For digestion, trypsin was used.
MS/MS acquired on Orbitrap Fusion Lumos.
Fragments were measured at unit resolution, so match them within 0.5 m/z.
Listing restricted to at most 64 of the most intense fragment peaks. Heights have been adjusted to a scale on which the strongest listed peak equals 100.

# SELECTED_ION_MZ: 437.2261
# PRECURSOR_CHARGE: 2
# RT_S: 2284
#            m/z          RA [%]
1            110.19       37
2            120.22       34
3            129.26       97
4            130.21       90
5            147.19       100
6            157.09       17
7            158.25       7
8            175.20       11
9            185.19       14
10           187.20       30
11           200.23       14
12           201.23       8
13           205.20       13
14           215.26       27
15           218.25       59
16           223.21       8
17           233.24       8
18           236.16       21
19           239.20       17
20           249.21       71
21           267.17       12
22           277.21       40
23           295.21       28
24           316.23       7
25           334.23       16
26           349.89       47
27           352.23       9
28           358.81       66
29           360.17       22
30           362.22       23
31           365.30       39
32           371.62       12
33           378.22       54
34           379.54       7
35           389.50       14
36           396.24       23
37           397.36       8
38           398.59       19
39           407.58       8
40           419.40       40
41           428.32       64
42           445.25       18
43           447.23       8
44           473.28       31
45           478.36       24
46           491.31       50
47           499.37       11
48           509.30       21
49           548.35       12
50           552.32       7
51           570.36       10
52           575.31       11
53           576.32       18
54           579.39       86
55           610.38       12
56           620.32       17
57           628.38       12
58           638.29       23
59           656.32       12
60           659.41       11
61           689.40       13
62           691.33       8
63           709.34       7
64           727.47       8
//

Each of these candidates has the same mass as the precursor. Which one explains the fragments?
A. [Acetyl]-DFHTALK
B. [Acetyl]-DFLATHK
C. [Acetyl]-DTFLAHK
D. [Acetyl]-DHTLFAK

Chosen: D ([Acetyl]-DHTLFAK). Series b and y, matched ions: 4 for A, 4 for B, 4 for C and 13 for D.

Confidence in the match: 90%
Interpreted peaks:
- 147.19: y1 +K
- 218.25: y2 +A
- 365.30: y3 +F
- 478.36: y4 +L
- 579.39: y5 +T
- 358.81: y6 2+ +H
- 295.21: b2 +[Acetyl]-DH
- 396.24: b3 +T
- 509.30: b4 +L
- 656.32: b5 +F
- 727.47: b6 +A
- 129.26: y1-H2O
- 200.23: y2-H2O
- 277.21: b2-H2O
- 378.22: b3-H2O
- 491.31: b4-H2O
- 638.29: b5-H2O
- 709.34: b6-H2O
- 267.17: a2
- 628.38: a5
- 428.32: precursor-H2O 2+
- 110.19: Imm-H
- 120.22: Imm-F
- 397.36: b3 iso1